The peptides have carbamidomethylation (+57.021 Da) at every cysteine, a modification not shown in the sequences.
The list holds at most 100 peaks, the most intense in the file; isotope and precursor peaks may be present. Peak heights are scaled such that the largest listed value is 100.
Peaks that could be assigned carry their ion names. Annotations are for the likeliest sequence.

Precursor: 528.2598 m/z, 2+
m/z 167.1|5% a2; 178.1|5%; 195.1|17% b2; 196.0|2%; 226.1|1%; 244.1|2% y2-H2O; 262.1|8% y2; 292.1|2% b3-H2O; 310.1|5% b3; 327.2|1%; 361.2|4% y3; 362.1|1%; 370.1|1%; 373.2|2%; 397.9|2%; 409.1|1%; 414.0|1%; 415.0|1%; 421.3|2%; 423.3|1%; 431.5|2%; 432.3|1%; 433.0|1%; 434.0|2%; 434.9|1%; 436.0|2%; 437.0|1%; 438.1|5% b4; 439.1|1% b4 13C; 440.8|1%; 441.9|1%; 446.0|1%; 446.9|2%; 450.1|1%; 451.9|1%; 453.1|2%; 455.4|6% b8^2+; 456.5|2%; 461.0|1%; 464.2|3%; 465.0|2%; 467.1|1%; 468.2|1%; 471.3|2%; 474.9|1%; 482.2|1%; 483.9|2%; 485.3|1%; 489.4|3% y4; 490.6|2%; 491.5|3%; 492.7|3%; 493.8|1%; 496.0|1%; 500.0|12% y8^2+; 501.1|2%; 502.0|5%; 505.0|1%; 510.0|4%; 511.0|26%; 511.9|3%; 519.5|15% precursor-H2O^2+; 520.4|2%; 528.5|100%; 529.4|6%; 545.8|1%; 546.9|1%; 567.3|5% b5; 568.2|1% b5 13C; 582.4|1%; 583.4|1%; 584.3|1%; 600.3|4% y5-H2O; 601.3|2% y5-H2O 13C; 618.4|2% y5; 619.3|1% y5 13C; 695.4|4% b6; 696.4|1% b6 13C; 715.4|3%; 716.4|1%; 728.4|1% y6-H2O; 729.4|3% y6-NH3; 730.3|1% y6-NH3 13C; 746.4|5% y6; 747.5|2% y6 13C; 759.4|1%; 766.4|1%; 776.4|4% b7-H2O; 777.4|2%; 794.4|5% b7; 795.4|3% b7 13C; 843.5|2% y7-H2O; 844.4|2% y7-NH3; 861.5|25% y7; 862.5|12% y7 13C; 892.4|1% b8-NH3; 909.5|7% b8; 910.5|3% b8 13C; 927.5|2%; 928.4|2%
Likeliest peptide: GHDQEKVDK
Confidence in the match: very high, 99%
Molecular formula: C43H70N14O17
Theoretical neutral mass: 1054.5043 Da
Precursor mass error: +0.7 ppm
Share of listed intensity explained: 43%
Measured neutral mass: 1054.505 Da

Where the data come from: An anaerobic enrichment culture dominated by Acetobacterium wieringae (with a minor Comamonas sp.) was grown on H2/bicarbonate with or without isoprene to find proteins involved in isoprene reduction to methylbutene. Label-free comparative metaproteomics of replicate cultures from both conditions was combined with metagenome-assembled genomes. The sample: organism: enrichment culture (Acetobacterium wieringae and Comamonas sp.); material: cells; medium: H2/bicarbonate minimal medium; treatment: isoprene; time: 10 days. Protein digestion was performed with trypsin. These are HCD spectra acquired on Orbitrap Fusion Lumos. MS2 resolution: low (0.5 m/z tolerance).